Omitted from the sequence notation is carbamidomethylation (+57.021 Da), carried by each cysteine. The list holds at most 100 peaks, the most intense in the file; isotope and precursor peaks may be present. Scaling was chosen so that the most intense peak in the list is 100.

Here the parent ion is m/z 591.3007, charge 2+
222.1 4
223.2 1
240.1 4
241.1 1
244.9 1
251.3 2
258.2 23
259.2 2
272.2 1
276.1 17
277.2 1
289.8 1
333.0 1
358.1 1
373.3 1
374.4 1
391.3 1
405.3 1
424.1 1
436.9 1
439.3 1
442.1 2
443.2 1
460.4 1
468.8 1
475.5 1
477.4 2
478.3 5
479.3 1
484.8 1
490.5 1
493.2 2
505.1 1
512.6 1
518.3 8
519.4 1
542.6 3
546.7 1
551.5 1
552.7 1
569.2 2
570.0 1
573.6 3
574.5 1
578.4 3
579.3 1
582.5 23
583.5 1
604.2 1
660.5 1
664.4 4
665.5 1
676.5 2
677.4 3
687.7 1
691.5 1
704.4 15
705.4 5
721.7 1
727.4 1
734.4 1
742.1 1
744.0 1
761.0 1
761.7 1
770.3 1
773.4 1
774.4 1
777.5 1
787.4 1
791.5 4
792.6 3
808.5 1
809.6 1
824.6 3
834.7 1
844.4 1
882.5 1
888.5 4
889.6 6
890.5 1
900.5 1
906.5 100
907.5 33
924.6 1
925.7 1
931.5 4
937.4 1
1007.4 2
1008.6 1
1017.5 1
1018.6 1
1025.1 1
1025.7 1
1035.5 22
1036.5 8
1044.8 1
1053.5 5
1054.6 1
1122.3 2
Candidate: RTFLWSDEK
Match probability: 99%
Also possible: none
Chemical formula: C54H80N14O16
Mass error: -0.7 ppm
Share of listed intensity explained: 73%
Protein match: Acetyl-CoA carboxylase 2 (ACC2, B9FK36)
Precursor neutral mass: 1180.587 Da
Order taken from the database: R1-T2, F3-L4
Annotation:
mz,ion
258.2,b2
276.1,y2
478.3,y4
479.3,y4 iso1
518.3,b4
519.4,b4 iso1
582.5,parent-H2O^2+
664.4,y5
665.5,y5 iso1
676.5,a5
704.4,b5
705.4,b5 iso1
791.5,b6
792.6,b6 iso1
888.5,b7-H2O
889.6,b7-NH3
890.5,b7-NH3 iso1
906.5,b7
907.5,b7 iso1
1035.5,b8
1036.5,b8 iso1

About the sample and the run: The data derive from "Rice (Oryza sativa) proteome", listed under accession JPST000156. Species sampled: Oryza sativa. Conditions of this sample: material: undifferentiated cultured cells; extract: tryptic digest. Peptides were generated by digestion with trypsin. Instrument: LTQ Orbitrap. Fragment tolerance: 0.5 m/z.